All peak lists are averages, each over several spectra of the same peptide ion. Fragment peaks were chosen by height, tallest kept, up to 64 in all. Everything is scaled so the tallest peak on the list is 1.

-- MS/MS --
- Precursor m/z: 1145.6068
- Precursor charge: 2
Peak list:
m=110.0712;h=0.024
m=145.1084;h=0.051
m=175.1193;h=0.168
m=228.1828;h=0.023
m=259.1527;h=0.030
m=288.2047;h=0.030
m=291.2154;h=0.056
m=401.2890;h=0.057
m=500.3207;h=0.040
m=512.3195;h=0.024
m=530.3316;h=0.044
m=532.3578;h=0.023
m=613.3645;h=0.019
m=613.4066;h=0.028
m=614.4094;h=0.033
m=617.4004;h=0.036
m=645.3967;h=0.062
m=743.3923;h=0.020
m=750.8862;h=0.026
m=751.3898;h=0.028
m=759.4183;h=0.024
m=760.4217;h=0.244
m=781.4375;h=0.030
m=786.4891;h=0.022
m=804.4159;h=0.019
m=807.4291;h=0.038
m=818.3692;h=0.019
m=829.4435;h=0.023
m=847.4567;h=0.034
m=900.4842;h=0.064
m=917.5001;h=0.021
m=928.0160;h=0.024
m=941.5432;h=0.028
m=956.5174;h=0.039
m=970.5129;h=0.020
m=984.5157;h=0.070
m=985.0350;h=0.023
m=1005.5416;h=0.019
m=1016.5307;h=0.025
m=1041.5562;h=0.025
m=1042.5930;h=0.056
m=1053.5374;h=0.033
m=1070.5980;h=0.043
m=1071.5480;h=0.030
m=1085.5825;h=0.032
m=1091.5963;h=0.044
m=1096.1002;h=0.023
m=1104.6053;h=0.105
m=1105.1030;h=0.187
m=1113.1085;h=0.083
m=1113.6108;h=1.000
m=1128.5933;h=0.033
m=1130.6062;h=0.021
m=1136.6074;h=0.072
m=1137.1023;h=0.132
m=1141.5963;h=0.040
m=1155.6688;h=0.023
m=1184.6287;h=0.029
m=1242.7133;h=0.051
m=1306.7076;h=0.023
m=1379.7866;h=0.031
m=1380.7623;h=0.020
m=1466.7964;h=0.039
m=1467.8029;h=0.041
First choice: (itraq4)-NNK(itraq4)DSHSLTTNIM(ox)EILR (confidence 0.99)
Elemental formula: C90[13C]6H164N28[15N]2O32S | Theoretical neutral mass: 2289.1991 Da | Backbone bonds with an ion: 14 of 16 | Order taken from the database: N2-K3, T10-N11
Fragment ions:
imm H	110.07
intact tag	145.11
y1	175.12
b1	259.15
y2	288.20
y3	401.29
y4-H2O	512.32
y4	530.33
y5-CH4SO	613.36
a3	617.40
b3	645.40
b4-NH3	743.39
b11^2	750.89
b11^2 13C	751.39
b4	760.42
b12^2	807.43
b5-H2O	829.44
b5	847.46
y8-CH4SO	941.54
a6	956.52
b6	984.52
y8	1005.54
y16^2	1016.53
y9-CH4SO	1042.59
b7-H2O	1053.54
b7	1071.55
p-CH4SO^2	1113.61
p-H2O^2	1136.61
p-NH3^2	1137.10
y10-CH4SO	1155.67
b8	1184.63
y11-CH4SO	1242.71
y11	1306.71
y12-CH4SO	1379.79
y13-CH4SO	1466.80
y13-CH4SO 13C	1467.80

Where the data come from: Organism: Plasmodium falciparum. Method used for fragmentation: HCD.